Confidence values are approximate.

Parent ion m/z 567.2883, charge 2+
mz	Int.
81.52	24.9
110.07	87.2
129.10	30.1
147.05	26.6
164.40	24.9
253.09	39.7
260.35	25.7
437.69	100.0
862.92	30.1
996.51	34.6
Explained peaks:
imm H 110.07
y1-H2O 129.10
b2 253.09
b7++ 437.69
y8 996.51
Sequence: HDENLHQIK
How sure: strong, 90%
Mods: none | Calculated mass: 1132.5625 Da | Mass error: -0.4 ppm | Intensity explained: 69% | Cleavages seen: 3 of 8 | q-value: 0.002 | Protein match: Biotin carboxyl carrier protein of acetyl-CoA carboxylase (BATR1942_10490, A0ABM5LYV8) | Taxon: Bacillus atrophaeus | Neutral mass: 1132.562 Da | Residues whose order the peaks leave open: E3-Q7, I8-K9

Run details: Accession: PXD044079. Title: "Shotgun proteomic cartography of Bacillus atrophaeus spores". Organism(s): Bacillus atrophaeus ATCC 9372. The sample: strain: ATCC 9372; material: spores; extract: SDS-PAGE single band, trypsin digest. The proteins had been digested by trypsin. Recorded on Q Exactive HF.